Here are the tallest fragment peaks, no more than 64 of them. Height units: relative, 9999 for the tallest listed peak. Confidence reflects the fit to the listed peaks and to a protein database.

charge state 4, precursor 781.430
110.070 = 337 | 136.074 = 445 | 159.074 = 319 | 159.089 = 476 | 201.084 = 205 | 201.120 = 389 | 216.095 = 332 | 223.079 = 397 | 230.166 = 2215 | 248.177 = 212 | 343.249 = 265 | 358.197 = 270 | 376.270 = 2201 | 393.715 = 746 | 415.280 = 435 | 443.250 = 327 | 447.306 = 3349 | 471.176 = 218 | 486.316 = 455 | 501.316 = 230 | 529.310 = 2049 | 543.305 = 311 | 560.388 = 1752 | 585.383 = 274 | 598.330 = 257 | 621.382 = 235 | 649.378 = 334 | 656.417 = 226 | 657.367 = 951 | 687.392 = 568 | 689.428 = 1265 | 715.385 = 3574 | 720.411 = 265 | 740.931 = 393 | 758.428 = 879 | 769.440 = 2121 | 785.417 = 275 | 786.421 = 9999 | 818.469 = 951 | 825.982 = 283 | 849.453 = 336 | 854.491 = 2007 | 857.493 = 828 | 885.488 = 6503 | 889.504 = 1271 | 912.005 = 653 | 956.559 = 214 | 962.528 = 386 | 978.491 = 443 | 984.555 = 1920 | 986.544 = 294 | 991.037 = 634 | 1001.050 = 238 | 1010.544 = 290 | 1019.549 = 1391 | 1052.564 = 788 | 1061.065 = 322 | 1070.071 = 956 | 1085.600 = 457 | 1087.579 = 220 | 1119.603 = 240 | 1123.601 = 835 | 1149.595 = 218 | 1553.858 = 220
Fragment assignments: y1 +K[+229.1629] = 376.270, y2 +A = 447.306, y3 +L = 560.388, y4 +E = 689.428, y5 +E = 818.469, y6 +A = 889.504, y7 +Y = 1052.564, y8 +A = 1123.601, y9^2 +K[+229.1629] = 740.931, y10^2 +G = 769.440, y11^2 +I = 825.982, y12^2 +G = 854.491, y13^2 +D = 912.005, y14^2 +T = 962.528, y15^2 +G = 991.037, y16^2 +G = 1019.549, y17^2 +T = 1070.071, y18^2 +V = 1119.603, b1 +[+229.1629]-L = 343.249, b3 +GE = 529.310, b4 +W = 715.385, b5 +A = 786.421, b6 +V = 885.488, b7 +V = 984.555, b8 +T = 1085.600, y16-18^2 = 1010.544, y17-18^2 = 1061.065, a3 = 501.316, a4 = 687.392, a5 = 758.428, a6 = 857.493, a7 = 956.559, int. TG = 159.074, int. AE = 201.084, int. VT = 201.120, int. TGG = 216.095, int. GK[+229.1629] = 415.280, int. GK[+229.1629]A = 486.316, int. GIGK[+229.1629] = 585.383, int. GK[+229.1629]AY = 649.378, immonium Y = 136.074, immonium W = 159.089, tag ion = 230.166
ID: [+229.1629]-LGEWAVVTGGTDGIGK[+229.1629]AYAEELAK[+229.1629]
Match confidence: 0.99
Modifications: a TMT 6/10/11-plex tag on the N-terminus, a TMT 6/10/11-plex tag on K16 and a TMT 6/10/11-plex tag on K24
Calculated mass: 3121.7268 Da
Explained intensity: 89%
Residues whose order the peaks leave open: G2-E3

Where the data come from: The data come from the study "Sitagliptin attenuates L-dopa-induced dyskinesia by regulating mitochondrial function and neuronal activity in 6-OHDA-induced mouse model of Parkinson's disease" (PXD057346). Material from Mus musculus was analysed. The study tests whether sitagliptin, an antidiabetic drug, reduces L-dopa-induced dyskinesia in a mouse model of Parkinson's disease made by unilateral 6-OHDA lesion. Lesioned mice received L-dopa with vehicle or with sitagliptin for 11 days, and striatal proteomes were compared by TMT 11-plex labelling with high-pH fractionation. Conditions of this sample: run type: fraction series; material: striatum; mixed conditions: vehicle + L-dopa and sitagliptin + L-dopa; fraction: fraction 09. Digestion was done with trypsin. Fragmentation was carried out by HCD, with Orbitrap Exploris 240 as the instrument.